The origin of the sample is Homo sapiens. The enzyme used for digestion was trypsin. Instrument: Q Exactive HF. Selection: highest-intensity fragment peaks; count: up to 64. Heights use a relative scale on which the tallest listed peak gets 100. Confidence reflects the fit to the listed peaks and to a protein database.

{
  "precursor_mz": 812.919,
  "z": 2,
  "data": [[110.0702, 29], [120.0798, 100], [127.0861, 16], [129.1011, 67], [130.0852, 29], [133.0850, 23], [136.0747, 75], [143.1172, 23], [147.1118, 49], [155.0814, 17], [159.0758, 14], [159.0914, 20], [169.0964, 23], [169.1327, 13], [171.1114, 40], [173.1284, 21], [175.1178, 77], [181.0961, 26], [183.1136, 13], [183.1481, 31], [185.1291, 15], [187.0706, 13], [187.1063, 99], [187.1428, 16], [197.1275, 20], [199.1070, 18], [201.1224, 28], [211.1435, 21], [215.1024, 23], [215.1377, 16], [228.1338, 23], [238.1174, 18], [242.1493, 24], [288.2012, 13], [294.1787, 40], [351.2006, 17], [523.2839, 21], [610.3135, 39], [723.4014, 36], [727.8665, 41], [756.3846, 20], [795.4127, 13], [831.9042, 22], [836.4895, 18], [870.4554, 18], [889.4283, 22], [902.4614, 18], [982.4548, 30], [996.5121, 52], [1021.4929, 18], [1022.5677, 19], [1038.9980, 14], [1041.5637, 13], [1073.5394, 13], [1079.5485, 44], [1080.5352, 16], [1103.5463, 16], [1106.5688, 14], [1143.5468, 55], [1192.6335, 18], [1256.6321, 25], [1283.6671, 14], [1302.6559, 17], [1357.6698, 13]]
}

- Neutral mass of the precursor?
  M = (m/z − 1.00728) × 2 = 1623.823 Da.

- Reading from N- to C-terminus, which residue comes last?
  Lysine (K)

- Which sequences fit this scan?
  LGPTLM[Oxidation]C[Carbamidomethyl]LLSTQFK
Probability: 0.90

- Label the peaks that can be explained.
  120.08 imm. F, 129.10 y1-H2O, 130.09 y1-NH3, 143.12 a2, 147.11 y1, 171.11 b2, 294.18 y2, 351.20 b4-H2O, 523.28 y4, 610.31 y5, 723.40 y6, 727.87 y12++, 756.38 y13++, 836.49 y7, 996.51 y8, 1079.55 y9-CH4SO, 1143.55 y9, 1192.63 y10-CH4SO, 1256.63 y10, 1357.67 y11

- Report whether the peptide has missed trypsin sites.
  None were missed.

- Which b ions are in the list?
  b2.

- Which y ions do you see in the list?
  y1, y2, y4, y5, y6, y7, y8, y9, y10, y11, y12 and y13.

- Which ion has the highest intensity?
  It is imm. F at m/z 120.0798: the immonium ion of phenylalanine.